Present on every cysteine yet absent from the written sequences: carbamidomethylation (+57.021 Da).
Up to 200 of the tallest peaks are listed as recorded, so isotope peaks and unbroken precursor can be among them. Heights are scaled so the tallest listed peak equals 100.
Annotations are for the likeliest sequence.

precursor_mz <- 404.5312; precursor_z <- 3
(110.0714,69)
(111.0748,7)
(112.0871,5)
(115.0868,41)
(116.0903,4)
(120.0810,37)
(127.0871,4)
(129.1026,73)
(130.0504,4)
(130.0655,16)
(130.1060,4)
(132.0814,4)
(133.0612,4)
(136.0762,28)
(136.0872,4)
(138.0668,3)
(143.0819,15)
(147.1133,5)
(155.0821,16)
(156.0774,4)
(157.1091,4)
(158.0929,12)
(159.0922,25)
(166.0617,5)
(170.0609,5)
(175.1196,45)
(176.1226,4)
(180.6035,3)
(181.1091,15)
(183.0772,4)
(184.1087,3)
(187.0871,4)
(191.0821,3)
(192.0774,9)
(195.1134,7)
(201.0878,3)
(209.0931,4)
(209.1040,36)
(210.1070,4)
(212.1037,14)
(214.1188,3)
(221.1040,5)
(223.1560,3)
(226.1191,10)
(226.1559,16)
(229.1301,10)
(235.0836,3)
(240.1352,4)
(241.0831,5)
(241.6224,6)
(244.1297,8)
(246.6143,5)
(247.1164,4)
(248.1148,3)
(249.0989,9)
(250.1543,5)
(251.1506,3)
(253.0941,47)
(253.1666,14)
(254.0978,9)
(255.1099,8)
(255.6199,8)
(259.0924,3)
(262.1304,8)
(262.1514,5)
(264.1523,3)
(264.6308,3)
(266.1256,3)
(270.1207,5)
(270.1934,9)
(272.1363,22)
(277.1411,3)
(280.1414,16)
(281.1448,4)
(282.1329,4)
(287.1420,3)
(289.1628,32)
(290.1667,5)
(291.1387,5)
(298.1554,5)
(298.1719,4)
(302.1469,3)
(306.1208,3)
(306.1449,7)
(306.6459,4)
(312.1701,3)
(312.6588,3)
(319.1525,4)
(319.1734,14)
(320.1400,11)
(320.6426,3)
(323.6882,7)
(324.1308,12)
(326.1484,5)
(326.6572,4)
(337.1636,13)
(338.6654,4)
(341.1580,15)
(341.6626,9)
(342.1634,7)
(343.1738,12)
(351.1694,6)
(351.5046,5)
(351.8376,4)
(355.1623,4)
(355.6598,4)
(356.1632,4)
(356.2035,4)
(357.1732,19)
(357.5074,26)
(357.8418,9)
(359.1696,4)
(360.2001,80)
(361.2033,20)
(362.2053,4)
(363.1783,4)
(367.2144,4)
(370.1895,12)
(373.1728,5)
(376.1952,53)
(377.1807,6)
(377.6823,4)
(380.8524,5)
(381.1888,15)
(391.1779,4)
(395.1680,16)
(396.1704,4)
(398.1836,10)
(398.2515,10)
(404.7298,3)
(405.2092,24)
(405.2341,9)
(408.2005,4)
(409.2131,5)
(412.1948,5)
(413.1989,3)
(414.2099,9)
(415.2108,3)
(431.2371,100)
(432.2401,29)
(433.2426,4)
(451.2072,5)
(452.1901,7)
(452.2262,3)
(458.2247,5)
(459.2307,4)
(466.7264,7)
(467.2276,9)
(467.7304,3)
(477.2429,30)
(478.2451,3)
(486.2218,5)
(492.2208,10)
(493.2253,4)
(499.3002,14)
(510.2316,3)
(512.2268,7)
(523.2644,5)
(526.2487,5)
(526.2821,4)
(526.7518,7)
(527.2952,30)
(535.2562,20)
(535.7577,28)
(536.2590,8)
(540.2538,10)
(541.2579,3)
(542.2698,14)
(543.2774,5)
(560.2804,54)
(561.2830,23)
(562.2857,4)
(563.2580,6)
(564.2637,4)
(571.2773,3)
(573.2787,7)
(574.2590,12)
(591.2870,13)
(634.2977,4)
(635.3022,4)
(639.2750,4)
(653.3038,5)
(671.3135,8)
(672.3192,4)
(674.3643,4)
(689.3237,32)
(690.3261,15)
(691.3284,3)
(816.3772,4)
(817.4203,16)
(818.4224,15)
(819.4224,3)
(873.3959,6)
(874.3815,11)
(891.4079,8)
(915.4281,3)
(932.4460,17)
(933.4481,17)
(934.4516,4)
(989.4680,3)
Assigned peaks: y1 +R (175.1196); y2 +N (289.1628); y3 +A (360.2001); y3++ (180.6035); y4 +A (431.2371); y5 +E (560.2804); y6 +E (689.3237); y7 +K (817.4203); y7++ (409.2131); y8 +D (932.4460); y8++ (466.7264); y9++ +H (535.2562); y9+++ (357.1732); y10+++ +A (380.8524); b2 +AA (143.0819); b3 +H (280.1414); b4 +D (395.1680); b5 +K (523.2644); b6++ +E (326.6572); b7++ +E (391.1779); y1-H2O (157.1091); y1-NH3 (158.0929); y2-NH3 (272.1363); y3-NH3 (343.1738); y4-NH3 (414.2099); y5-H2O (542.2698); y6-H2O (671.3135); y8-NH3 (915.4281); y9-H2O++ (526.2487); b6-H2O (634.2977); b10-H2O++ (510.2316); a2 (115.0868); int. AH-CO (181.1091); int. EA-H2O (183.0772); int. EA (201.0878); int. AH (209.1040); int. EE-H2O (241.0831); int. DK (244.1297); int. HD (253.0941); int. EE (259.0924); int. AHD (324.1308); int. DKE-H2O (355.1623); int. DKE (373.1728); int. HDK (381.1888); int. AHDK (452.2262); int. KEEA (458.2247); imm H (110.0714); imm R-NH3 (112.0871); imm H isotope (111.0748); a2 isotope (116.0903); y1 isotope (176.1226); int. AH isotope (210.1070); int. HD isotope (254.0978); b3 isotope (281.1448); y2 isotope (290.1667); y3 isotope (361.2033); y3 2nd isotope (362.2053); b4 isotope (396.1704); y4-NH3 isotope (415.2108); y4 isotope (432.2401); y4 2nd isotope (433.2426); y5-H2O isotope (543.2774); y5 isotope (561.2830); y5 2nd isotope (562.2857); y6-H2O isotope (672.3192); y6 isotope (690.3261); y6 2nd isotope (691.3284); y7 isotope (818.4224); y7 2nd isotope (819.4224); y8 isotope (933.4481); y8 2nd isotope (934.4516)
Potential peptides: {"AAHDKEEAANR": "99%"}
Elemental formula: C48H78N18O19
Calculated monoisotopic mass: 1210.5691 Da
Precursor error: +2.2 ppm
Intensity explained: 50%
Bonds covered: 10 of 10
Source protein: Contactin-1 (CNTN1, Q12860)
Position in protein: 846-856
Protein's organism: Homo sapiens
Observed mass: 1210.572 Da
Stretches of unproven order: none

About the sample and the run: In terms of species, the sample is from Homo sapiens. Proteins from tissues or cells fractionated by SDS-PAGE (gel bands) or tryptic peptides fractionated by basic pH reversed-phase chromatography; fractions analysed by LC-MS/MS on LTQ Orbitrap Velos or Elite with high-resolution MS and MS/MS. The sample: clinical group: histologically normal; time: adult; material: frontal cortex; extract: basic reversed-phase peptide fractionation; method: basic reversed-phase fractionation, LTQ Orbitrap Elite; fraction: 23. The peptide ions were fragmented by HCD.